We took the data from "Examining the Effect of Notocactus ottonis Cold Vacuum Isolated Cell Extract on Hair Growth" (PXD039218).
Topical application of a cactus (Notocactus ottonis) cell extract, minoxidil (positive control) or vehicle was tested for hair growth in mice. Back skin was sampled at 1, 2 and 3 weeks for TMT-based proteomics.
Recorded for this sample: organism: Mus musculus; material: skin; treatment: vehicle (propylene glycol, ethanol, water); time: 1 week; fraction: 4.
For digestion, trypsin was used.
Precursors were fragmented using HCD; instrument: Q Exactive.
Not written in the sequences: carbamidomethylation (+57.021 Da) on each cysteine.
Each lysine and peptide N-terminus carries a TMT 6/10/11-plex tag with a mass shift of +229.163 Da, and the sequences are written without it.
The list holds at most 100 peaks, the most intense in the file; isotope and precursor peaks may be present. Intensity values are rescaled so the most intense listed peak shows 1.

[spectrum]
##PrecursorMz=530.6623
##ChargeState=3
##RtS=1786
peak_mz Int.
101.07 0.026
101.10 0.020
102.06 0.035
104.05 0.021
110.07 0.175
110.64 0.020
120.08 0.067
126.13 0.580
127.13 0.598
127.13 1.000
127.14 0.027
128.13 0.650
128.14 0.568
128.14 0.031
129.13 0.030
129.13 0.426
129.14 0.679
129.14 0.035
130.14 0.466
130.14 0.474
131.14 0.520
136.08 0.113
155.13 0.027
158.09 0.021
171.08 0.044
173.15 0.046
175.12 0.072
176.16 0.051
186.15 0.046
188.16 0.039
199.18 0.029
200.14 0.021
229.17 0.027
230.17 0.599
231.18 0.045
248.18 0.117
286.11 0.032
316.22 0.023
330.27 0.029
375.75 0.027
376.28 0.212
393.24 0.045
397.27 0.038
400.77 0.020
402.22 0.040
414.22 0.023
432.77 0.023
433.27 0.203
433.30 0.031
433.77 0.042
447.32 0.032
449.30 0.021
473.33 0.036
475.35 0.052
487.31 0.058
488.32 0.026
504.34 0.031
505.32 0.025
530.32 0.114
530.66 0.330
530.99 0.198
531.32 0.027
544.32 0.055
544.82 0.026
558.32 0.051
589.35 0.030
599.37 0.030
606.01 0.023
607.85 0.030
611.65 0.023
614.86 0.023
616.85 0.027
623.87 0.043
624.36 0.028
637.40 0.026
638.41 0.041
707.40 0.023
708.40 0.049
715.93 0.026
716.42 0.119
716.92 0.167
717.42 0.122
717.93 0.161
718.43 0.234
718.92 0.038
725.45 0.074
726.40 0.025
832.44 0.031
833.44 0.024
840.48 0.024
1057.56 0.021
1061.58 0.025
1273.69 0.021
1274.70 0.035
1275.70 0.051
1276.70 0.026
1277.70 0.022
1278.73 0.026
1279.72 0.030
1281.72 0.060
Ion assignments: 126.13 tag reporter | 127.13 tag reporter | 127.13 tag reporter | 127.14 tag reporter | 128.13 tag reporter | 128.14 tag reporter | 128.14 tag reporter | 129.13 tag reporter | 129.13 tag reporter | 129.14 tag reporter | 129.14 tag reporter | 130.14 tag reporter | 130.14 tag reporter | 131.14 tag reporter | 136.08 Y immonium | 230.17 intact tag | 231.18 intact tag 13C | 375.75 b2++ | 376.28 y1 | 393.24 b1 | 433.27 b3++ | 433.77 b3++ 13C | 475.35 y2 | 530.66 precursor+++ | 530.99 precursor+++ 13C | 531.32 precursor+++ 13C2 | 558.32 b5++ | 599.37 y6++ | 607.85 b6++ | 638.41 y3 | 725.45 y4 | 840.48 y5
Proposed sequence: YKDSYVK (secure, 99%)
PTMs: only the fixed ones | Monoisotopic mass: 1588.9433 Da | Explained intensity: 72% | Cleavages seen: 6 of 6 | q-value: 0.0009 | Protein match: Nebulin (Neb, A0A571BF58) | Residues: 664-670 | Measured neutral mass: 1588.965 Da | Residues whose order the peaks leave open: none